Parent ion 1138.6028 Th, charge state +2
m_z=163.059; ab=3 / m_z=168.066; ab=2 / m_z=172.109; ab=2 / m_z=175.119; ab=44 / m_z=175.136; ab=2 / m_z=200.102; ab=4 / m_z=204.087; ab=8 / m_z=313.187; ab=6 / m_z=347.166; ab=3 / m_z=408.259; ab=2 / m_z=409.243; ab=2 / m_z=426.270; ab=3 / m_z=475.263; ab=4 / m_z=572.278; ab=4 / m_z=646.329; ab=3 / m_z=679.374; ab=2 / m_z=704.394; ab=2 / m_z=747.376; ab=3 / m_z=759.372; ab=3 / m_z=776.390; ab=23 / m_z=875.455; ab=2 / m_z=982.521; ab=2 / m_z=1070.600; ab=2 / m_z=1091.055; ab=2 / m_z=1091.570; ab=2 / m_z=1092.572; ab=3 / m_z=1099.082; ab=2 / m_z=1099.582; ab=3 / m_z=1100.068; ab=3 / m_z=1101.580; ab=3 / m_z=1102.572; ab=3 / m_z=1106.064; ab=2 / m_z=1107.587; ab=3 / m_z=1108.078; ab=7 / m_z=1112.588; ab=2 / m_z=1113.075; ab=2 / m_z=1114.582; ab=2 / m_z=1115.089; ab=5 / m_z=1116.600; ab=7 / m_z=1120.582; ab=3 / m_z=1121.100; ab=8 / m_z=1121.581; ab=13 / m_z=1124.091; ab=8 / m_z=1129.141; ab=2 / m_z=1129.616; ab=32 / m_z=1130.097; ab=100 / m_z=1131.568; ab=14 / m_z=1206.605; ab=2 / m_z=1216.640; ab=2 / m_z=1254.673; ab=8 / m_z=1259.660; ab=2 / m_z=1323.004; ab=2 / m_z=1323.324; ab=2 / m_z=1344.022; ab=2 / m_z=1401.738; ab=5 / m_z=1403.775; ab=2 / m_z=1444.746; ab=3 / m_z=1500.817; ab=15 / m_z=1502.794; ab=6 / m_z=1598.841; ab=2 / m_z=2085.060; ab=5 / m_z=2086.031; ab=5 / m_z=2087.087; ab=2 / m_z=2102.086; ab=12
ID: QAILVNDVFPSPLITGNKGDR plus a sodium ion in place of a proton (+21.982 Da), site not determined
Probability correct: 0.90
Observed mass: 2275.191 Da
Peak labels:
prec-NH3(2+) 1130.097
y1 175.119
b7 776.390
y14 1500.817
b20 2102.086
y12 1254.673
b3 313.187
y13 1401.738
b20-NH3 M+1 2086.031
b20-NH3 2085.060
b2 200.102
y5-NH3 572.278
y4 475.263
y3 347.166
b10-H2O M+1 1102.572
y7 747.376
b7-NH3 759.372
b4 426.270
y6 646.329
b10-H2O 1101.580
b4-NH3 409.243
b8 875.455
b4-H2O 408.259
y10 1070.600
b11 1206.605
a2 172.109
y18(2+) 982.521

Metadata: Sample organism: Coriolopsis gallica. Experimental condition: strain: CLBE55 (BRFM 3473); material: culture supernatant (secretome); medium: M7 medium with 300 µM CuSO4. The proteins had been digested by trypsin. These spectra were measured on Q Exactive HF.